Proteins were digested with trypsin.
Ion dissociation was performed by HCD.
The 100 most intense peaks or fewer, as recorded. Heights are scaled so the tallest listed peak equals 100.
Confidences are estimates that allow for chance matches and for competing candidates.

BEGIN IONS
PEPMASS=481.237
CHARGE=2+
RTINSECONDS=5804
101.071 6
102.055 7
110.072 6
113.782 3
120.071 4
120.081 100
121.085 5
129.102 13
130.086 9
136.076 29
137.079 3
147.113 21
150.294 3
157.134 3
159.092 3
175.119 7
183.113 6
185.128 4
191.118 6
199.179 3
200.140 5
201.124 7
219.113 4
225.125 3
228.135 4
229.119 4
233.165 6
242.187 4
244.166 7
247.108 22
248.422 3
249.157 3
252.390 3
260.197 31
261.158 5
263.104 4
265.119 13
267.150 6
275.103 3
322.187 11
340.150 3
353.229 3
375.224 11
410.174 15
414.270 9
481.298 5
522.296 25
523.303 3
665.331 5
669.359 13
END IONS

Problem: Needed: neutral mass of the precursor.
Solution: Neutral mass: 960.459 Da; formula: (m/z − 1.00728) × 2.

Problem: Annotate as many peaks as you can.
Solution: 102.055: a1; 120.081: imm. F; 121.085: imm. F M+1; 129.102: y1-H2O; 130.086: y1-NH3; 136.076: imm. Y; 137.079: imm. Y M+1; 147.113: y1; 201.124: int(DL-CO); 229.119: int(DL); 242.187: y2-H2O; 260.197: y2; 263.104: int(FD); 265.119: a2; 275.103: b2-H2O; 375.224: y3; 410.174: int(FFD); 522.296: y4; 523.303: y4 M+1; 669.359: y5

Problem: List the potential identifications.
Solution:
* EYFFDLK [0.98]

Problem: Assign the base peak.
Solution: That's imm. F at m/z 120.081, in other words the immonium ion of phenylalanine.

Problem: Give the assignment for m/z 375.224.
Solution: Peak at m/z 375.224, assigned y3: the last 3 residues (DLK), charge 1+.

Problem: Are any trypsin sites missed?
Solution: None.